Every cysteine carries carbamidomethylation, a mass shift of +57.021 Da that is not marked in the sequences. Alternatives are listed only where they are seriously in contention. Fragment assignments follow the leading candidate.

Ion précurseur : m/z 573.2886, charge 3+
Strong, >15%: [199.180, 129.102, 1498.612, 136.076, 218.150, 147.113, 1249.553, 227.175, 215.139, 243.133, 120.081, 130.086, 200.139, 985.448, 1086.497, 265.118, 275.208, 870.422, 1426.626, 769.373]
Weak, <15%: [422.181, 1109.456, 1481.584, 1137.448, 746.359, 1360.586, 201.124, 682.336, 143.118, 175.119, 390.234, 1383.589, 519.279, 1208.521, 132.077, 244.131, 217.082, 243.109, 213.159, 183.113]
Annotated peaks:
147.113 y1
275.208 y2
390.234 y3
519.279 y4
682.336 y5
769.373 y6
870.422 y7
985.448 y8
1086.497 y9
1249.553 y10
227.175 b2
129.102 y1-H2O
130.086 y1-NH3
1360.586 y11-H2O
199.180 a2
215.139 internal LE-CO
217.082 internal TD
243.133 internal LE
244.131 internal DK
265.118 internal YT
136.076 Imm-Y
First choice: LLLEYTDTSYEDKK [0.99]
Mods: none
Molecular formula: C77H120N16O28
Intensity explained: 68%
Bonds covered: 11 of 13
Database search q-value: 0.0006
Residues the ladder does not order: L3-E4

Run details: The sample was prepared from Mus musculus. Conditions of this sample: strain: NOD; material: pancreatic islets. The peptides result from digestion with trypsin. Data were collected on timsTOF. Fragment m/z values are singly charged equivalents where a charge could be assigned, and as recorded otherwise.